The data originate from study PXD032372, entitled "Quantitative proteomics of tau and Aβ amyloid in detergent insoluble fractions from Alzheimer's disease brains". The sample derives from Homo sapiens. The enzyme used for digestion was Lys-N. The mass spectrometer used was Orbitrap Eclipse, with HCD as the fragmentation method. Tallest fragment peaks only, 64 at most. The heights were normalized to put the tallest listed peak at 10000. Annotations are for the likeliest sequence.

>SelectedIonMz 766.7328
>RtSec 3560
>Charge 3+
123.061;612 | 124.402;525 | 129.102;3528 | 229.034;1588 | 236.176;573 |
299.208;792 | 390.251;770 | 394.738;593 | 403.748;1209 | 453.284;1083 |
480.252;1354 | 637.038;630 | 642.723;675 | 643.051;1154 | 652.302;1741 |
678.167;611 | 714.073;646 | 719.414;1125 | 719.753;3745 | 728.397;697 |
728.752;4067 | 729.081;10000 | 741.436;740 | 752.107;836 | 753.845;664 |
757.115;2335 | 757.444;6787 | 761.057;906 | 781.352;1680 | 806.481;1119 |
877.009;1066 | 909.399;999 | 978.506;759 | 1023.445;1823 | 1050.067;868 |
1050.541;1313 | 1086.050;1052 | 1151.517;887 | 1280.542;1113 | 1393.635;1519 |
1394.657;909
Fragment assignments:
| m/z | ion |
|---|---|
| 480.252 | y4 |
| 652.302 | y6 |
| 781.352 | y7 |
| 909.399 | y8 |
| 1023.445 | y9 |
| 1151.517 | y10 |
| 1280.542 | y11 |
| 1393.635 | y12 |
| 299.208 | b3 |
| 806.481 | b8 |
| 403.748 | b8²⁺ |
| 453.284 | b9²⁺ |
| 394.738 | b8-H2O²⁺ |
| 761.057 | precursor-NH3³⁺ |
Top hit: KAVGLISHVLEQNQEGDAAYR
Confidence: confident, 99%
Lower-ranked matches: nothing close
Modifications: none; Calculated monoisotopic mass: 2297.1764 Da; Mass error: +0.1 ppm; Share of listed intensity explained: 26%; Bonds covered: 10 of 20; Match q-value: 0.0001; From protein: Methylglutaconyl-CoA hydratase, mitochondrial (AUH, Q13825); Residues: 249-269; Taxon: Homo sapiens; Stretches of unproven order: K1-V3, G4-H8, G16-D17, A18-R21